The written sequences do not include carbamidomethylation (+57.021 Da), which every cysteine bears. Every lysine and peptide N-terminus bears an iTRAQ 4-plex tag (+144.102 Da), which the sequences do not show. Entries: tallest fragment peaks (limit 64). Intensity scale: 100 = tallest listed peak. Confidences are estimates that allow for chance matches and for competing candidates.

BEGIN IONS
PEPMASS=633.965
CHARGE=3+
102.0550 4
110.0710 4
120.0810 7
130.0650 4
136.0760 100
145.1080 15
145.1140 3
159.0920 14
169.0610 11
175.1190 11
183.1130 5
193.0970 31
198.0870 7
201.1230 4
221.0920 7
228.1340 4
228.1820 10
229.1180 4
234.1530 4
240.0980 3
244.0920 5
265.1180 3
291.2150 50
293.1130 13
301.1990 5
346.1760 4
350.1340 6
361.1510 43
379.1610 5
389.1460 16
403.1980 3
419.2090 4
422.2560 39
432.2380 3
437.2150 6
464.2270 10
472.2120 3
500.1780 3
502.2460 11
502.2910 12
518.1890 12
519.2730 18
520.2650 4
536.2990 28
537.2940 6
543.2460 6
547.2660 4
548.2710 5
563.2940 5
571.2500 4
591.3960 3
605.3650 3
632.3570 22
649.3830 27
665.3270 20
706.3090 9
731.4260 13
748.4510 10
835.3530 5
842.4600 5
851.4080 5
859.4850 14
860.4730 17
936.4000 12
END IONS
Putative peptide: YEVEWITEYACHR
Reliability: 0.99
Modifications: only the fixed ones
Chemical formula: C83[13C]3H122N21[15N]O25S
Theoretical neutral mass: 1898.8743 Da
Bonds covered: 9 of 12
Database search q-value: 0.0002
Observed mass: 1898.873 Da
Order not fixed by the main ion series: Y1-E2, V3-E4, C11-H12
Fragment ions:
102.0550: immonium E
110.0710: immonium H
136.0760: immonium Y
145.1080: cleaved tag
159.0920: immonium W
175.1190: y1
419.2090: b2-H2O
437.2150: b2
472.2120: y3
543.2460: y4
665.3270: b4
706.3090: y5
835.3530: y6
851.4080: b5
936.4000: y7

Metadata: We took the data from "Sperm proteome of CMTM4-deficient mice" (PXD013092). The sample derives from Mus musculus. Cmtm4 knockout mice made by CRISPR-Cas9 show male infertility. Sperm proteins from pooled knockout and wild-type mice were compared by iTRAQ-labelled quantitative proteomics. Experimental condition: material: sperm; itraq mix: Cmtm4 knockout and wild type. enzyme=trypsin. Instrument = Q Exactive.